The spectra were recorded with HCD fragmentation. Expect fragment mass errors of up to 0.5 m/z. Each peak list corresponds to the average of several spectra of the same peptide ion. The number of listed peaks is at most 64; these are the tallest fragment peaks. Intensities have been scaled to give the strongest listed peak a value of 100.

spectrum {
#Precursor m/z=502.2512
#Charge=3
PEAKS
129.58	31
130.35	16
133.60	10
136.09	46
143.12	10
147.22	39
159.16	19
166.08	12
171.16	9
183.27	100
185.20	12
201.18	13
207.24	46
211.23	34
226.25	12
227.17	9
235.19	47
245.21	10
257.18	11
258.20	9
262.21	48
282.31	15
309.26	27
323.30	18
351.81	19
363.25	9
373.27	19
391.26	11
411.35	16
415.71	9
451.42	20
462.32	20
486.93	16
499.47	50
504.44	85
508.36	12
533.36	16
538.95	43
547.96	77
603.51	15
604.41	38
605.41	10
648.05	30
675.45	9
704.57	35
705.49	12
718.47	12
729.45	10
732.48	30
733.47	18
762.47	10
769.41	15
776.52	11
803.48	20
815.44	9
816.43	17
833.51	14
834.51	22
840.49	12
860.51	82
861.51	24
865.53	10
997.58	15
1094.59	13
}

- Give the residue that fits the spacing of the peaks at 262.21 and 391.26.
  Here the gap is 129.05, a match for glutamate (E) with its residue mass of 129.04.

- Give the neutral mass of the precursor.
  1503.732 Da, the result of (m/z minus 1.00728) times 3.

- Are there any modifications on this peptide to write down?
  No, none to report.

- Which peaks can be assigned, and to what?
  147.22	y1
262.21	y2
391.26	y3
462.32	y4
533.36	y5
604.41	y6
675.45	y7
732.48	y8
803.48	y9
860.51	y10
997.58	y11
499.47	y11²⁺
1094.59	y12
547.96	y12²⁺
648.05	y14²⁺
704.57	y15²⁺
211.23	b2
282.31	b3
411.35	b4
508.36	b5
323.30	b6²⁺
351.81	b7²⁺
415.71	b9²⁺
451.42	b10²⁺
486.93	b11²⁺
245.21	y2-NH3
373.27	y3-H2O
603.51	y13-H2O²⁺
183.27	a2
605.41	y6 iso1
733.47	y8 iso1
861.51	y10 iso1

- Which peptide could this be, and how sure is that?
  PLAEPHGAGAAAAEDK
Est. probability: 99%
Alternatives: n/a

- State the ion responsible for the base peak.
  mz=183.27; ion=a2; description=the first 2 residues (PL), charge 1+, minus CO

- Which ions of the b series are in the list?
  b2, b3, b4, b5, b6, b7, b9, b10 and b11.

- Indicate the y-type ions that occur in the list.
  y1, y2, y3, y4, y5, y6, y7, y8, y9, y10, y11, y12, y14 and y15.

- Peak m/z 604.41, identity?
  The peak at m/z 604.41 comes from y6, that is, the last 6 residues (AAAEDK), charge 1+.